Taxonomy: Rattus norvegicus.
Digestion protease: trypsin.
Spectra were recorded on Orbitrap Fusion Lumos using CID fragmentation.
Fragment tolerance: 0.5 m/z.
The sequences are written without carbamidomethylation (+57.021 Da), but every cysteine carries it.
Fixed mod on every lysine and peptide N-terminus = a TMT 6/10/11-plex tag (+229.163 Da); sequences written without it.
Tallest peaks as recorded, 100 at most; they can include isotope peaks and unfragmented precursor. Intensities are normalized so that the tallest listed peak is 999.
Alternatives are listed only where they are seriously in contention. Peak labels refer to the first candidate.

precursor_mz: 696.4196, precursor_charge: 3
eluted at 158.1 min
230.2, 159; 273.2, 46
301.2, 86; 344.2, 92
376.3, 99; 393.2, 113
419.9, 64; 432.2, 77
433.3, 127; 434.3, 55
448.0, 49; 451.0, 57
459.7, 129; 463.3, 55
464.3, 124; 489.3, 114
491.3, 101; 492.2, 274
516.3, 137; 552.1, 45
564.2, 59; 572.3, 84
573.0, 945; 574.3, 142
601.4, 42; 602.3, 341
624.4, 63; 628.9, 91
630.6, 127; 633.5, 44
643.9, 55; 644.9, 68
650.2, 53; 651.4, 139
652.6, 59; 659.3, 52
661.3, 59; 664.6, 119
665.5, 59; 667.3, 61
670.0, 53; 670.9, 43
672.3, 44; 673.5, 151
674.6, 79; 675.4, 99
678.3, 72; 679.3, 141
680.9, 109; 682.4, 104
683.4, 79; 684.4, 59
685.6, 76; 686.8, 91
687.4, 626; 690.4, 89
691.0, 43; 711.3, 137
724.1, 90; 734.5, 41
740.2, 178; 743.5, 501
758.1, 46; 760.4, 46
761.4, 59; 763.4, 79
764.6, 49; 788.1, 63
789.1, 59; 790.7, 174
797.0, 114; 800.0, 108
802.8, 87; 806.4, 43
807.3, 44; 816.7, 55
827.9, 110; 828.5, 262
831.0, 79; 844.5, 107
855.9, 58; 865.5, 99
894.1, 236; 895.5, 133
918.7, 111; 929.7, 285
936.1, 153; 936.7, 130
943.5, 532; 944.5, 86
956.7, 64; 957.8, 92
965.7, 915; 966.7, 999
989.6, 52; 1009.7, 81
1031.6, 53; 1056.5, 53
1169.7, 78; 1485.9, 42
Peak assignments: 376.3 (y1 +K), 433.3 (y2 +G), 790.7 (y3 +K), 918.7 (y4 +Q), 459.7 (y4++), 1031.6 (y5 +I), 516.3 (y5++), 573.0 (y6++ +L), 630.6 (y7++ +D), 1485.9 (y9 +PE), 743.5 (y9++), 800.0 (y10++ +L), 894.1 (y12++ +MG), 301.2 (b1 +A), 432.2 (b2 +M), 489.3 (b3 +G), 602.3 (b4 +L), 943.5 (b7 +PED), 1056.5 (b8 +L), 1169.7 (b9 +I), 827.9 (b11++ +QK), 734.5 (y9-H2O++), 273.2 (a1), 944.5 (b7 isotope)
Sequence: AMGLPEDLIQKGK [very strong]
Calculated mass: 2086.2429 Da
Bonds covered: 11 of 12
Taxon: Rattus norvegicus